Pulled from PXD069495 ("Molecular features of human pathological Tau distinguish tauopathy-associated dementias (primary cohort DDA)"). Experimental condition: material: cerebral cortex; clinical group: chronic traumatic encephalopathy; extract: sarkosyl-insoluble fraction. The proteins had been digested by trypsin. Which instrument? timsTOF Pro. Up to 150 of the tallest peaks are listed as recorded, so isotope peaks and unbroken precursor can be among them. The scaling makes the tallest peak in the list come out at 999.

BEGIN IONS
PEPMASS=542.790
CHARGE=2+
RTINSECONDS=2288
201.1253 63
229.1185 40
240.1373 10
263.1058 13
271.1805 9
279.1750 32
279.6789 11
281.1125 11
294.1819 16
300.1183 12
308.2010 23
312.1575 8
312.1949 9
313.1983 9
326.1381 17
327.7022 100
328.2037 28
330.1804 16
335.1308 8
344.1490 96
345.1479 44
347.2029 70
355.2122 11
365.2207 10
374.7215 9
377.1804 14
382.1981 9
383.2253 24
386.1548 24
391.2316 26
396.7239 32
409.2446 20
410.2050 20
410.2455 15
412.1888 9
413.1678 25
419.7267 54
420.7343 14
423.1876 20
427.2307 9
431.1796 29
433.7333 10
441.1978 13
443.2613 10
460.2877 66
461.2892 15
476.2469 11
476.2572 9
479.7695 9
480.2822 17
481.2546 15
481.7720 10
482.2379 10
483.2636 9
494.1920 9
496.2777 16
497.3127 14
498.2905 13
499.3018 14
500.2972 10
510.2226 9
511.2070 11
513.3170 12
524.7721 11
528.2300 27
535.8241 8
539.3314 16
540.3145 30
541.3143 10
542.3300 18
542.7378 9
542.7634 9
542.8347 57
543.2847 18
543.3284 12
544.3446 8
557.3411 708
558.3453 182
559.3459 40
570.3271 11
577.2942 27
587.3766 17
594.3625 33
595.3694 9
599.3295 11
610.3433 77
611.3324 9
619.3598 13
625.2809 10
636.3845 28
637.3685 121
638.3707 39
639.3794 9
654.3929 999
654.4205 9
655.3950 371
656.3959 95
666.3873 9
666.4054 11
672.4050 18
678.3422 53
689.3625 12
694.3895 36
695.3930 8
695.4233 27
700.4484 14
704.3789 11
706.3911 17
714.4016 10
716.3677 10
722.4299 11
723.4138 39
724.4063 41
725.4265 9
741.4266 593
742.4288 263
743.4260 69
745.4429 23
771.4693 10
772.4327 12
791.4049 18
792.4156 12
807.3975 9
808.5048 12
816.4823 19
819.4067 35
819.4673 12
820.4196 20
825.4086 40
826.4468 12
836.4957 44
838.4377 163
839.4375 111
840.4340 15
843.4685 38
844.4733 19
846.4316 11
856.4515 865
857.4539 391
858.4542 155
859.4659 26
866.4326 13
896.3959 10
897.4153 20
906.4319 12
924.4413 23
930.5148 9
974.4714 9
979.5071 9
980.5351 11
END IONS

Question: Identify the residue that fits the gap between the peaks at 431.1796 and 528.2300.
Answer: For a gap of 97.0504, the match is proline (P), with residue mass 97.0528.

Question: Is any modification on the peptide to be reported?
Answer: No, none to report.

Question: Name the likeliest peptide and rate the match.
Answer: DIDSPPITAR (firm, 99%)

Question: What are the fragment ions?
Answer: a2 at 201.1253; b2 at 229.1185; y5(2+) at 279.1750; y5(2+) iso1 at 279.6789; internal-PIT-H2O at 294.1819; internal-DSP at 300.1183; internal-PIT at 312.1949; b3-H2O at 326.1381; y6(2+) at 327.7022; y6(2+) iso1 at 328.2037; y3-NH3 at 330.1804; b3 at 344.1490; y3 at 347.2029; internal-PPIT at 409.2446; b4-H2O at 413.1678; y8-H2O(2+) at 419.7267; b4 at 431.1796; y4-NH3 at 443.2613; y4 at 460.2877; y4 iso1 at 461.2892; internal-PPITA at 480.2822; b5-H2O at 510.2226; b5 at 528.2300; y5-H2O at 539.3314; y5-NH3 at 540.3145; y5-NH3 iso1 at 541.3143; y5 at 557.3411; y5 iso1 at 558.3453; y5 iso2 at 559.3459; b6 at 625.2809; y6-H2O at 636.3845; y6-NH3 at 637.3685; y6-NH3 iso1 at 638.3707; y6-NH3 iso2 at 639.3794; y6 at 654.3929; y6 iso1 at 655.3950; y6 iso2 at 656.3959; y7-H2O at 723.4138; y7-NH3 at 724.4063; y7 at 741.4266; y7 iso1 at 742.4288; y7 iso2 at 743.4260; y8-H2O at 838.4377; y8-H2O iso1 at 839.4375; y8-H2O iso2 at 840.4340; y8 at 856.4515; y8 iso1 at 857.4539; y8 iso2 at 858.4542

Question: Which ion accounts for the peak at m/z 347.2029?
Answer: For m/z 347.2029, the assignment is y3: the last 3 residues (TAR), charge 1+.